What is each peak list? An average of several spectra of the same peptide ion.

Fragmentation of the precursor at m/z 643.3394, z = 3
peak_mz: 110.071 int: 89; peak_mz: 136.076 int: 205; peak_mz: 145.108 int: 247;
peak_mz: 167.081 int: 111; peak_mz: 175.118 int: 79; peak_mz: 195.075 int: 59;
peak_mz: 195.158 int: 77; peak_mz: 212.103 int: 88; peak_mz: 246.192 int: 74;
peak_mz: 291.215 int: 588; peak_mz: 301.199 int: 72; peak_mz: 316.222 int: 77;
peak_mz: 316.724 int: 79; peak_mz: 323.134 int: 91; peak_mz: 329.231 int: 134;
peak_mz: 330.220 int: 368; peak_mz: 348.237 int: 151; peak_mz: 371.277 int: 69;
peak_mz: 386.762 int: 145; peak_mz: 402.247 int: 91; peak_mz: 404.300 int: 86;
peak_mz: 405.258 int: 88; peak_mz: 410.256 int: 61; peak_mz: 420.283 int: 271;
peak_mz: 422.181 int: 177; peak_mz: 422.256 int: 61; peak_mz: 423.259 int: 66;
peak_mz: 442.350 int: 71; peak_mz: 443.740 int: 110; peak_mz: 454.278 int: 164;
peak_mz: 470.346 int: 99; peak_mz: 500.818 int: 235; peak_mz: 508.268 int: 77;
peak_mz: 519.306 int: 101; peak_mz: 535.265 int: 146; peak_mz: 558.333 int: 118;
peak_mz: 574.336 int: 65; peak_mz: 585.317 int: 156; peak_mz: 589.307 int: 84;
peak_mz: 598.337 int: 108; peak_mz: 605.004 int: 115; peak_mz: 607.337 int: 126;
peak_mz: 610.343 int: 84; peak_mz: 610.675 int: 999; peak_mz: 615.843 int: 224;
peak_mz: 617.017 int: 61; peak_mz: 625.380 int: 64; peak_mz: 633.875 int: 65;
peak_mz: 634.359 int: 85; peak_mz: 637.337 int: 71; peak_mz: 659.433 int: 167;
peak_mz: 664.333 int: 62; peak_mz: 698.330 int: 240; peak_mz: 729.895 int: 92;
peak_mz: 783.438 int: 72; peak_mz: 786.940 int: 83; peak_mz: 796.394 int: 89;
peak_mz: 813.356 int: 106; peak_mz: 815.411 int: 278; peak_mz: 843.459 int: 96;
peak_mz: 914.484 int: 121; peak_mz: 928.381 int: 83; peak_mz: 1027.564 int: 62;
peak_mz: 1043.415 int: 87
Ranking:
#1 [+144.1021]-K[+144.1021]IELLDDDYIC[+57.0215]SR	99%
Elemental formula: C78[13C]6H138N20[15N]2O27S
Share of listed intensity explained: 32%
Bond coverage: 9 of 12
Residues whose order the peaks leave open: K1-E3, C11-S12
Fragment assignments: imm. Y at 136.08, tag ion at 145.11, y1 at 175.12, b3++ at 330.22, b4++ at 386.76, y3 at 422.18, b6++ at 500.82, y4 at 535.27, b7++ at 558.33, b8-NH3++ at 607.34, b8++ at 615.84, precursor-H2O+++ at 637.34, b3 at 659.43, y5 at 698.33, y6 at 813.36, y7 at 928.38, y8 at 1043.42

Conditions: Derived from Plasmodium falciparum. For these spectra the fragmentation method was HCD.